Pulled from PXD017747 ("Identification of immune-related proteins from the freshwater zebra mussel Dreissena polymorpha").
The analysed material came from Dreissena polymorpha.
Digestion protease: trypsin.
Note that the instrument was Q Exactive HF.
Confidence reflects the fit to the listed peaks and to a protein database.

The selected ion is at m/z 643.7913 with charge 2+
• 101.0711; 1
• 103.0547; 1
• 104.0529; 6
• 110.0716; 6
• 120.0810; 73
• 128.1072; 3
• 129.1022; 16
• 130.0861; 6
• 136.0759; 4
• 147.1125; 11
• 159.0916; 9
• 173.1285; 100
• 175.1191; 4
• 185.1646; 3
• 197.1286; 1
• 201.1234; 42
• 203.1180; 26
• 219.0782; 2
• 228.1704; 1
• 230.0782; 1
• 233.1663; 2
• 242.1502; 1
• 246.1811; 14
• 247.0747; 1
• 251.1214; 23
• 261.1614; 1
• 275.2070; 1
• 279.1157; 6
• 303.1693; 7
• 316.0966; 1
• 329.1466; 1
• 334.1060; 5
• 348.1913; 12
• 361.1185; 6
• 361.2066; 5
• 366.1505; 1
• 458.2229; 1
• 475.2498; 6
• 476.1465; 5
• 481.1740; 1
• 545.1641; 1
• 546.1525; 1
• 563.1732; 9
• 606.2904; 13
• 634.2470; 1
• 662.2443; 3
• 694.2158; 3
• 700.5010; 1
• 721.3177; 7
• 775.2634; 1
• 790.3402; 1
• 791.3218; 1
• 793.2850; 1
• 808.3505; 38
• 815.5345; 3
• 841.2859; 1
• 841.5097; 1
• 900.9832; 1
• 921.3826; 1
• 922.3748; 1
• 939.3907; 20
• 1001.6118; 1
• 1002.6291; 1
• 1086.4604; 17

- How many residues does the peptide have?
  Length: 11 residues.

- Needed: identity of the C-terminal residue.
  It is lysine (K).

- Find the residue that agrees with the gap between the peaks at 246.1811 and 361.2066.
  Gap of 115.0255 observed, consistent with residue mass 115.0269 for aspartate (D).

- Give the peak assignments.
  * 104.0529 = Imm-M
* 120.0810 = Imm-F
* 129.1022 = y(1)-H2O
* 130.0861 = y(1)-NH3
* 147.1125 = y(1)
* 173.1285 = a(2)
* 201.1234 = b(2)
* 219.0782 = internal MS
* 228.1704 = y(2)-H2O
* 230.0782 = internal ND
* 233.1663 = internal LF-CO
* 246.1811 = y(2)
* 247.0747 = internal DM
* 251.1214 = internal FM-CO
* 261.1614 = internal LF
* 279.1157 = internal FM
* 316.0966 = internal MSD-H2O
* 329.1466 = internal NDV
* 334.1060 = internal MSD
* 348.1913 = b(3)
* 361.1185 = internal DMN
* 361.2066 = y(3)
* 366.1505 = internal FMS
* 458.2229 = y(4)-NH3
* 475.2498 = y(4)
* 476.1465 = internal DMND
* 481.1740 = internal FMSD
* 606.2904 = y(5)
* 721.3177 = y(6)
* 790.3402 = y(7)-H2O
* 791.3218 = y(7)-NH3
* 808.3505 = y(7)
* 921.3826 = y(8)-H2O
* 939.3907 = y(8)
* 1086.4604 = y(9)

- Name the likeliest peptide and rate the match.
  SLFMSDMNDVK
Posterior probability: 99%

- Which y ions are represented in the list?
  y1, y2, y3, y4, y5, y6, y7, y8 and y9.

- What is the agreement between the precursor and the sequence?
  Referenced to the computed m/z of 643.7914, the error is -0.2 ppm.

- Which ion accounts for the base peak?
  Identity of m/z 173.1285: a(2) - the first 2 residues (SL), charge 1+, minus CO.